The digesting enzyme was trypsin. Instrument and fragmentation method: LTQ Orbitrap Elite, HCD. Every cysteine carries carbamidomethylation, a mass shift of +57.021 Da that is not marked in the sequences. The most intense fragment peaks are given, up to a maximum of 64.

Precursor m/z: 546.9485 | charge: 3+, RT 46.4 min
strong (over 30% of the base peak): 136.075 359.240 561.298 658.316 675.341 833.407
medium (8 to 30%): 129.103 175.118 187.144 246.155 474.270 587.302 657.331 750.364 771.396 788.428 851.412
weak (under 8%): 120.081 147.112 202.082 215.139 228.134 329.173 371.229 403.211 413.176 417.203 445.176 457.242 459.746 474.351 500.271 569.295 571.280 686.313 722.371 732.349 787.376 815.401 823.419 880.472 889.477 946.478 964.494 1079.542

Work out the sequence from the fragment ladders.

From precursor m/z 546.9485 and charge 3+, the neutral mass comes to 1637.824 Da.

y-ion series, C-terminus onward, starting at 19.018 (water plus a proton):
y1 175.118: +156.100 = R
y2 246.155: +71.037 = A
y3 359.240: +113.085 = L/I
y4 474.270: +115.030 = D
y5 561.298: +87.028 = S
y6 675.341: +114.043 = N
y7 788.428: +113.087 = L/I
y8 889.477: +101.049 = T
From the last y ion to the whole peptide (MH+): 749.35 = an unresolved gap

The b series goes from the N-terminus, and its starting value is a proton (1.007):
b? 371.229: +370.222 = an unresolved gap
b? 500.271: +129.042 = E
b? 587.302: +87.031 = S
b? 750.364: +163.062 = Y
b? 851.412: +101.048 = T
b? 964.494: +113.082 = L/I

Sequence with mass gaps: [370.222]ESYTLNSDLAR. I and L are not distinguished.

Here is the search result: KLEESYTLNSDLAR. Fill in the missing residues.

370.222 = KLE (calculated 370.222)
The whole peptide comes to 1637.826 Da, against 1637.824 measured.

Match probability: 99%
Ions assigned:
- y1, 175.118
- y2, 246.155
- y3, 359.240
- y4, 474.270
- y5, 561.298
- y6, 675.341
- y7, 788.428
- y8, 889.477
- b3, 371.229
- b4, 500.271
- b5, 587.302
- b6, 750.364
- b7, 851.412
- b8, 964.494
- y4-NH3, 457.242
- y6-H2O, 657.331
- y6-NH3, 658.316
- y7-NH3, 771.396
- b5-H2O, 569.295
- b6-H2O, 732.349
- b7-H2O, 833.407
- b7-H2O++, 417.203
- b8-H2O, 946.478
- a6, 722.371
- a7, 823.419
- TL-CO internal, 187.144
- NS internal, 202.082
- TL internal, 215.139
- LN internal, 228.134
- imm Y, 136.075